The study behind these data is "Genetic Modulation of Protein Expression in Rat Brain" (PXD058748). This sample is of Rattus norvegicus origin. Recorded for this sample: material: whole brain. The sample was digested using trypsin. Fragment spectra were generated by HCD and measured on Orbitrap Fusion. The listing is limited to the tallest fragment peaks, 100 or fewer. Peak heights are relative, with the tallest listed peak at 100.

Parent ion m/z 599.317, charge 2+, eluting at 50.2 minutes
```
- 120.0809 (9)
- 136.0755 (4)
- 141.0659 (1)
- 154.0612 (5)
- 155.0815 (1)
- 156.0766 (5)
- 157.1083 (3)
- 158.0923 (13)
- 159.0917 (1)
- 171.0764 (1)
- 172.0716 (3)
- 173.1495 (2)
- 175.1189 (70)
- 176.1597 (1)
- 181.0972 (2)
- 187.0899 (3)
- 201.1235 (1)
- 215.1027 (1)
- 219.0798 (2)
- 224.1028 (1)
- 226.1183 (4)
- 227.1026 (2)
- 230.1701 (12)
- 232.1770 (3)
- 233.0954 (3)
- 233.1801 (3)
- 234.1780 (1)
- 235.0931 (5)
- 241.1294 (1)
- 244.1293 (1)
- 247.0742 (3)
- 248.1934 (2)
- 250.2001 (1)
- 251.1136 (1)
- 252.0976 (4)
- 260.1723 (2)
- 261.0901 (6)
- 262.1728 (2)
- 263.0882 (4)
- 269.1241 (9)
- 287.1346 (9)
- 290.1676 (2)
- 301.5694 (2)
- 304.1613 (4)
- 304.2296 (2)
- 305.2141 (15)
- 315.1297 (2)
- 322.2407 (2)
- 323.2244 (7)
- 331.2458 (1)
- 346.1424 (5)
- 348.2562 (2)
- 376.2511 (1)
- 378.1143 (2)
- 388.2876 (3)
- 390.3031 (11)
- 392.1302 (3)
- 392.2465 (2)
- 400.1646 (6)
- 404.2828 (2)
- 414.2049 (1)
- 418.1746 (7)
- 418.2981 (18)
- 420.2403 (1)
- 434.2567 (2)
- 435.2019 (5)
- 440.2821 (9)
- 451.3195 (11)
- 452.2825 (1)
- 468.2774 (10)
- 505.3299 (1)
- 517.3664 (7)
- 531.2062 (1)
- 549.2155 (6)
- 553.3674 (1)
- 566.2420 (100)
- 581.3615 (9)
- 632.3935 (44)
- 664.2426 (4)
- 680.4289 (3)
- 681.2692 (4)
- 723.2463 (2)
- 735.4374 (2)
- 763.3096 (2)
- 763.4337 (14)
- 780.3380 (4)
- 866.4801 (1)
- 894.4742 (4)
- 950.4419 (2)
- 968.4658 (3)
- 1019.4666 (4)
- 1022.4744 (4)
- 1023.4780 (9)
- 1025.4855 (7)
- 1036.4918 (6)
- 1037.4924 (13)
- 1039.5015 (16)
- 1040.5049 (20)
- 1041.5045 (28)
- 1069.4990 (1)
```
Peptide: [TMTpro]-LVDMMER
Reliability: firm, 99%
Competing matches: n/a
Chemical formula: C44[13C]7H89N11[15N]2O15S2
Monoisotopic mass: 1196.6218 Da
Matched intensity: 57%
Bonds covered: 6 of 6
Residues the ladder does not order: none
What each peak is: 157.1083 y1-18, 158.0923 y1-17, 175.1189 y1, 215.1027 int(VD), 219.0798 int(DM-28), 233.0954 int(ME-28), 235.0931 int(MM-28), 247.0742 int(DM), 261.0901 int(ME), 263.0882 int(MM), 287.1346 y2-17, 304.1613 y2, 305.2141 whole tag, 346.1424 int(VDM), 378.1143 int(DMM), 390.3031 a1, 392.1302 int(MME), 418.1746 y3-17, 418.2981 b1, 435.2019 y3, 517.3664 b2, 549.2155 y4-17, 566.2420 y4, 632.3935 b3, 664.2426 y5-17, 681.2692 y5, 735.4374 a4, 763.3096 y6-17, 763.4337 b4, 780.3380 y6, 866.4801 a5, 894.4742 b5